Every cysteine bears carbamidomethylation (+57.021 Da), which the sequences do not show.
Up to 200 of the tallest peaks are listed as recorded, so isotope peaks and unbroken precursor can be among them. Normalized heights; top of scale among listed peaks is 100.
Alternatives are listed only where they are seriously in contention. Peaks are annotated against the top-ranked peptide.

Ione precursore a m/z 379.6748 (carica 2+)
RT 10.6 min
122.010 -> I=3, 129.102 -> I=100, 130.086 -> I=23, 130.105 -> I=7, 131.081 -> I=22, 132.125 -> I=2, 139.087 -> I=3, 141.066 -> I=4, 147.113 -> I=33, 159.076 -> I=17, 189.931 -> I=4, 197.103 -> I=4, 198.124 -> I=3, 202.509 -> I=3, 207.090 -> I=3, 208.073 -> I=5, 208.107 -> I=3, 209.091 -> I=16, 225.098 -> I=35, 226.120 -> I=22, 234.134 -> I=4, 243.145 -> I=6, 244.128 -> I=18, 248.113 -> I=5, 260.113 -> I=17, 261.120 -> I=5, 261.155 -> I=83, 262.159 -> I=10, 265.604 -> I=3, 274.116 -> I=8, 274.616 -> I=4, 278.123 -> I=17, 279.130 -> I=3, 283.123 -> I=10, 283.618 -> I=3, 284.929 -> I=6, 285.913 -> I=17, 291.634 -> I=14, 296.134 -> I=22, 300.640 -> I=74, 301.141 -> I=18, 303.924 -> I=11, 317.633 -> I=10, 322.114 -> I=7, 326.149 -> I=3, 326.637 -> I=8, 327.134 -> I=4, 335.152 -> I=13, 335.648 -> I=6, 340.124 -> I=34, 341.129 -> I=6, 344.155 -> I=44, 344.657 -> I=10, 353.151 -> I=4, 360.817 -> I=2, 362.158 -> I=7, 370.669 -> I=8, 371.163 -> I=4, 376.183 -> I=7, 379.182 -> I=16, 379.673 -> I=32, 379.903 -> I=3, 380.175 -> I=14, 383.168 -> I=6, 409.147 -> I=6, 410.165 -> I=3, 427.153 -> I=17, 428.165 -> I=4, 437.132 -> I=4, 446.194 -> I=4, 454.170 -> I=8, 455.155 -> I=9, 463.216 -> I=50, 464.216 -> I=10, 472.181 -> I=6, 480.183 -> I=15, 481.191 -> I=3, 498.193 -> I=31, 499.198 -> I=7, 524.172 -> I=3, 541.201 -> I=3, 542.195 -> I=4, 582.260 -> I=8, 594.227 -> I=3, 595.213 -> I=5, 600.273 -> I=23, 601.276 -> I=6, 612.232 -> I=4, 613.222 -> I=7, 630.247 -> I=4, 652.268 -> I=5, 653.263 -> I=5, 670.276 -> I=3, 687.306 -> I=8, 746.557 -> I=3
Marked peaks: 147.11: y1 | 261.16: y2 | 376.18: y3 | 463.22: y4 | 600.27: y5 | 300.64: y5++ | 687.31: y6 | 344.16: y6++ | 159.08: b2 | 296.13: b3 | 383.17: b4 | 498.19: b5 | 612.23: b6 | 129.10: y1-H2O | 130.09: y1-NH3 | 243.15: y2-H2O | 244.13: y2-NH3 | 446.19: y4-NH3 | 582.26: y5-H2O | 291.63: y5-H2O++ | 670.28: y6-NH3 | 335.15: y6-H2O++ | 335.65: y6-NH3++ | 141.07: b2-H2O | 278.12: b3-H2O | 480.18: b5-H2O | 594.23: b6-H2O | 595.21: b6-NH3 | 131.08: a2 | 370.67: precursor-H2O++ | 371.16: precursor-NH3++ | 379.67: precursor++ | 197.10: internal SH-CO | 225.10: internal SH | 322.11: internal HSD-H2O | 340.12: internal HSD | 427.15: internal SHSD | 454.17: internal HSDN | 130.11: y1-H2O isotope | 262.16: y2 isotope | 301.14: y5++ isotope | 341.13: internal HSD isotope | 344.66: y6++ isotope | 380.18: precursor++ isotope | 464.22: y4 isotope | 481.19: b5-H2O isotope | 499.20: b5 isotope | 601.28: y5 isotope
Putative peptide: ASHSDNK
Chance of being right: 99%
Mods: none
Precursor mass error: -0.6 ppm
Bond coverage: 6 of 6
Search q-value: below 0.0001
Protein's organism: Dicentrarchus labrax
Measured neutral mass: 757.335 Da
Residues the ladder does not order: none

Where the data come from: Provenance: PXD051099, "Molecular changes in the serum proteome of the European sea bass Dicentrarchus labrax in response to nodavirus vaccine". Origin (species): Dicentrarchus labrax. Experimental condition: material: blood serum. Digest: trypsin. Measurements were performed with Orbitrap Exploris 480 as the instrument.